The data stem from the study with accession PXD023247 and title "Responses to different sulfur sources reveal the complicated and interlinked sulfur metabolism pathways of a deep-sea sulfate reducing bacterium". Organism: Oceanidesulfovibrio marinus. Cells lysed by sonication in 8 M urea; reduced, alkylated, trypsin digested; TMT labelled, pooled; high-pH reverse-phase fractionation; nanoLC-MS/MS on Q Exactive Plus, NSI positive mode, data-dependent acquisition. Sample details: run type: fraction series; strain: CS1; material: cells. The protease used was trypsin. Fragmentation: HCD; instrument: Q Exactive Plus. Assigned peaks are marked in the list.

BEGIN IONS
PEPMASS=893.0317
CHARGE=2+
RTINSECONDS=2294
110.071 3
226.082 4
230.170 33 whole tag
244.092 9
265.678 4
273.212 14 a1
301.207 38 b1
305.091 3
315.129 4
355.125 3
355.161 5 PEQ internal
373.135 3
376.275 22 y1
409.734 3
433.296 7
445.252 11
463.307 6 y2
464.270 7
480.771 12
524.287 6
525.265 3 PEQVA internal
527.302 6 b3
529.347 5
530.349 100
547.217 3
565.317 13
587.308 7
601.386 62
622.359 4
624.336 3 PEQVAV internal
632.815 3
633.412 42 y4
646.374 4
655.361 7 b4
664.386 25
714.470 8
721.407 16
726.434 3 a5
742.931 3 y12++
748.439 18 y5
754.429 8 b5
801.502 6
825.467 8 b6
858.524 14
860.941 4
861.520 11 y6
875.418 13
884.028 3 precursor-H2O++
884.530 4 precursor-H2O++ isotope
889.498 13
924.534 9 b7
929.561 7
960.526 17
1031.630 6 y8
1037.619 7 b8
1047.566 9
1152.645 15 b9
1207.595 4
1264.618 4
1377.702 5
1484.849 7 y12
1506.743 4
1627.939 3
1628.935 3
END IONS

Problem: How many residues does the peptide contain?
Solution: 13 residues in total.

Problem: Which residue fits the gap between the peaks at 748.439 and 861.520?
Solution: The gap amounts to 113.081; the matching residue is leucine or isoleucine (L/I) at residue mass 113.084.

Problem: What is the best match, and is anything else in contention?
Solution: (tmt)-APEQVAVLN(deam)GLSK(tmt) (99%)

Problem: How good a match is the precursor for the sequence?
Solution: The error is +2.2 ppm relative to the theoretical m/z of 893.0297.

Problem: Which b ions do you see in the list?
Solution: b1, b3, b4, b5, b6, b7, b8 and b9.

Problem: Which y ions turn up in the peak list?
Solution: y1, y2, y4, y5, y6, y8 and y12.

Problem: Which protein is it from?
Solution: Pyridoxal phosphate-dependent aminotransferase (E8L03_14165, A0ABX6NHG1), residues 225 to 237 (not unique: other genes encoding it, 1).